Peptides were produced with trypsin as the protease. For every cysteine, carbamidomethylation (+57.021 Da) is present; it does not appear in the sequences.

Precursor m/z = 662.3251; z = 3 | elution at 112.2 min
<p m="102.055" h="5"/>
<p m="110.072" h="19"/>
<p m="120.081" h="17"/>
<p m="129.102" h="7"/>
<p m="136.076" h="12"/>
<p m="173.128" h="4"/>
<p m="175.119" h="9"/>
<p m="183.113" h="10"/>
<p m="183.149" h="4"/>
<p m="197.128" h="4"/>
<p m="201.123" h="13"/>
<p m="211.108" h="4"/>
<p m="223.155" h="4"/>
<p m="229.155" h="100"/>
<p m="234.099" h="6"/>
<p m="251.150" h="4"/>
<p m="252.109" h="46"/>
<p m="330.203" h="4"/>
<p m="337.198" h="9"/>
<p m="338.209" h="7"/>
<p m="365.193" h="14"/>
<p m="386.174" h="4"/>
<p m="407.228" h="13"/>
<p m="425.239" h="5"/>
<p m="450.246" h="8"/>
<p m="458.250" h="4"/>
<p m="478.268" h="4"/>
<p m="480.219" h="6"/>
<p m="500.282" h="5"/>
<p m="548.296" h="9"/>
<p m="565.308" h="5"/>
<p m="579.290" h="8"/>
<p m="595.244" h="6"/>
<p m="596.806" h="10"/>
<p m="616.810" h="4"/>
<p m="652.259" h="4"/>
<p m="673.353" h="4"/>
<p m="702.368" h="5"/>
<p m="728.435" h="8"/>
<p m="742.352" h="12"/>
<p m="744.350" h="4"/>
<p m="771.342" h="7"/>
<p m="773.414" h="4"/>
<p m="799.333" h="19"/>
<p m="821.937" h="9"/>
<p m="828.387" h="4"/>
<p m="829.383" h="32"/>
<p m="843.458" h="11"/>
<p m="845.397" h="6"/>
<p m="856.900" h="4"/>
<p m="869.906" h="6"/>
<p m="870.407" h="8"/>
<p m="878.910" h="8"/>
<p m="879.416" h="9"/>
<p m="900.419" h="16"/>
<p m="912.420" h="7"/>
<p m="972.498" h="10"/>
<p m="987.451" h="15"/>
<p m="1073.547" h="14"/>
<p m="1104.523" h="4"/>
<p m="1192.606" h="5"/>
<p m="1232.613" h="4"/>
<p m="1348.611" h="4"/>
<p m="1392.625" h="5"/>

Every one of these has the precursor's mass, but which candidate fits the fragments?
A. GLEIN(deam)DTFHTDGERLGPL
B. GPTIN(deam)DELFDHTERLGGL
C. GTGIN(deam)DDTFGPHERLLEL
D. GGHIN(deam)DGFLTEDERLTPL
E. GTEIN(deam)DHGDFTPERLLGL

Selected: D, GGHIN(deam)DGFLTEDERLTPL. The b and y ions that match come to 3 for A, 1 for B, 0 for C, 15 for D and 0 for E.

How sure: very strong, 99%
Annotation: E immonium at 102.055, H immonium at 110.072, F immonium at 120.081, int(HI-CO) at 223.155, y2 at 229.155, b3-H2O at 234.099, int(HI) at 251.150, b3 at 252.109, y3 at 330.203, a4 at 337.198, b4 at 365.193, b5 at 480.219, int(ERLT) at 500.282, b6 at 595.244, b7 at 652.259, y6 at 728.435, a8 at 771.342, b8 at 799.333, b15++ at 828.387, y7 at 843.458, b16-H2O++ at 869.906, b16-NH3++ at 870.407, b16++ at 878.910, b16++ iso1 at 879.416, b9 at 912.420, y8 at 972.498, y9 at 1073.547